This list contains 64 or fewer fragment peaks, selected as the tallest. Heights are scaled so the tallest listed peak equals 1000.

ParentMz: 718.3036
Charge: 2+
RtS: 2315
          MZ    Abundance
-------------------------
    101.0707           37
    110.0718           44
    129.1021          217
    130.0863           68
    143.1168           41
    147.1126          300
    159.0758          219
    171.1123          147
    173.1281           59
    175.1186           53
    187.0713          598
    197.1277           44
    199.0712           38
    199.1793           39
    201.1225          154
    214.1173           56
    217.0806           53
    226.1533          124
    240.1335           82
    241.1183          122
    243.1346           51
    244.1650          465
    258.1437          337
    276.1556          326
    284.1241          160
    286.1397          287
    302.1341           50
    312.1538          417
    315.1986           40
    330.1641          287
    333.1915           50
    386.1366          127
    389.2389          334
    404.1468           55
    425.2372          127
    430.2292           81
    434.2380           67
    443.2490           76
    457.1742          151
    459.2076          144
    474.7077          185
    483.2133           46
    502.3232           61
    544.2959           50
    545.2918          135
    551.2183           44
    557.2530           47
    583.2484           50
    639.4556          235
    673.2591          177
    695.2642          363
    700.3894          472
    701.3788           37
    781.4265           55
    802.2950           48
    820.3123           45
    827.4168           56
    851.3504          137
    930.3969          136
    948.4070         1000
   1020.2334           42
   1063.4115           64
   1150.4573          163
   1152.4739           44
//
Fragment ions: 147.1126: y1 +K | 276.1556: y2 +E | 551.2183: y4 +C[+57.0215]D | 695.2642: y6 +GS | 851.3504: y8 +GV | 948.4070: y9 +P | 474.7077: y9++ | 1150.4573: y11 +SD | 187.0713: b2 +DA | 286.1397: b3 +V | 129.1021: y1-H2O | 130.0863: y1-NH3 | 930.3969: y9-H2O | 159.0758: a2 | 258.1437: a3 | 143.1168: AV-CO internal | 171.1123: AV internal | 214.1173: GVG internal | 284.1241: VSD-H2O internal | 302.1341: VSD internal
Candidate peptides:
  DAVSDPGVGSC[+57.0215]DEK	very high
Mods: carbamidomethylation on C11; Precursor mass error: -0.4 ppm; Explained intensity: 49%; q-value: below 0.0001; Taxon: Mus musculus

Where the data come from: Biological source: Mus musculus. Experimental condition: strain: Pkd1 flox/flox; Pax8rtTA; TetOCre; material: primary kidney cell culture; extract: anti-Anks3 immunoprecipitate, 75 kDa gel band. Enzyme: trypsin. Mass spectrometer: Q Exactive Plus.